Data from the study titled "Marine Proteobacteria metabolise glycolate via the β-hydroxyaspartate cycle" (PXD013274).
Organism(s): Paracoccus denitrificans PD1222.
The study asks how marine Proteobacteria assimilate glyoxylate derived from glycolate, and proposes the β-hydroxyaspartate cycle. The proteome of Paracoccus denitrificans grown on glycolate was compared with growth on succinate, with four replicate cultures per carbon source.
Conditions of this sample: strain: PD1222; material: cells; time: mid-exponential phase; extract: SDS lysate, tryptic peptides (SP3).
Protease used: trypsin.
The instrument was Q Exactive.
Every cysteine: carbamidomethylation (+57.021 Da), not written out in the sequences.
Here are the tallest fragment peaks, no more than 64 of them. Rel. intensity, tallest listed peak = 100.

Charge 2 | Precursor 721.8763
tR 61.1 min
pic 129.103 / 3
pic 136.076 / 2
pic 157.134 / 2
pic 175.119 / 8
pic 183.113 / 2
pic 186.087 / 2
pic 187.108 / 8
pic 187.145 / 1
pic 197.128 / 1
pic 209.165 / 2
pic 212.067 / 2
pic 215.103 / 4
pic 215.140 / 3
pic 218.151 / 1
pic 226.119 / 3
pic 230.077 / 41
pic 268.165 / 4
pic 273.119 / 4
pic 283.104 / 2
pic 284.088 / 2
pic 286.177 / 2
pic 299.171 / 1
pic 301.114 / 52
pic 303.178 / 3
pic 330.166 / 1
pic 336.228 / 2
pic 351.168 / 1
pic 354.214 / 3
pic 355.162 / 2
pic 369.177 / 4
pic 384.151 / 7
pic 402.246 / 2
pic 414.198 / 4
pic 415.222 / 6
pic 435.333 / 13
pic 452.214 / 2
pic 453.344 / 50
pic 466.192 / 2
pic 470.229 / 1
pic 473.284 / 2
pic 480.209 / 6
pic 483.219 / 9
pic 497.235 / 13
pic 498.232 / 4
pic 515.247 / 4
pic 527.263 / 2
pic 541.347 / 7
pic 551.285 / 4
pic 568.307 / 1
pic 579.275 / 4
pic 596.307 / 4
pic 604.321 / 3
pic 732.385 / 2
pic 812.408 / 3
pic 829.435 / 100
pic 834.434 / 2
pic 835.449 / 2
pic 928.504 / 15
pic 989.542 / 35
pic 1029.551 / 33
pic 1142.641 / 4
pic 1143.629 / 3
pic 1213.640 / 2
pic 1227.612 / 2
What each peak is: 175.119 y1, 303.178 y2, 402.246 y3, 473.284 y4, 604.321 y5, 732.385 y6, 829.435 y7, 415.222 y7^2, 928.504 y8, 1029.551 y9, 1142.641 y10, 230.077 b2, 301.114 b3, 414.198 b4, 515.247 b5, 812.408 y7-NH3, 212.067 b2-H2O, 283.104 b3-H2O, 284.088 b3-NH3, 497.235 b5-H2O, 596.307 b6-H2O, 273.119 a3, 186.087 int(NA), 187.145 int(LT-CO), 197.128 int(VP), 215.140 int(LT), 226.119 int(PQ), 268.165 int(ALT-H2O), 286.177 int(ALT), 299.171 int(NAL), 527.263 int(PQMAV)
Peptide: DNALTVPQMAVQR
Certainty: almost certain, 99%
Alternative assignments: -
Mods: none; Molecular formula: C60H103N19O20S; Calculated mass: 1441.7347 Da; Error: +2.3 ppm; Bond coverage: 11 of 12; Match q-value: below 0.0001; Source protein: Efflux transporter, RND family, MFP subunit (Pden_2941, A1B681); Species: Paracoccus denitrificans